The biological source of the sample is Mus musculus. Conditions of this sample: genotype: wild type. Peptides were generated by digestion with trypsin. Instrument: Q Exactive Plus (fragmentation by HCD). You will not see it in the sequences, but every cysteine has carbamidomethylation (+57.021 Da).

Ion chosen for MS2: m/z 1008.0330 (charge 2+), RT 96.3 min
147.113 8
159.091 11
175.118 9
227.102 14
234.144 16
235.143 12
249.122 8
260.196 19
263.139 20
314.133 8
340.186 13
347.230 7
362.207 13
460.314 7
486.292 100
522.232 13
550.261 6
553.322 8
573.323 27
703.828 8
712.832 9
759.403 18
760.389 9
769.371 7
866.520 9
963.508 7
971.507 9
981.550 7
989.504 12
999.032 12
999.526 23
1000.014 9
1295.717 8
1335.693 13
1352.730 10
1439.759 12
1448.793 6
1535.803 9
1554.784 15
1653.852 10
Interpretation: YVVVDSGGGTVDLTVHQIR - 0.99
Calculated monoisotopic mass: 2014.0484 Da
Precursor mass error: +1.5 ppm
Intensity explained: 33%
Source protein: Heat shock 70 kDa protein 12A (Hspa12a, Q8K0U4)
Residues: 311-329
Species: Mus musculus
Precursor neutral mass: 2014.051 Da
Order not fixed by the main ion series: Y1-V2, G8-V11, L13-V15, H16-I18
Assigned peaks: y1 (175.12), y4 (553.32), y7 (866.52), y8 (981.55), y12 (1295.72), y13 (1352.73), y14 (1439.76), y15 (1554.78), y16 (1653.85), b2 (263.14), b3 (362.21), y13-NH3 (1335.69), a2 (235.14), prec-H2O++ (999.03), prec-NH3++ (999.53)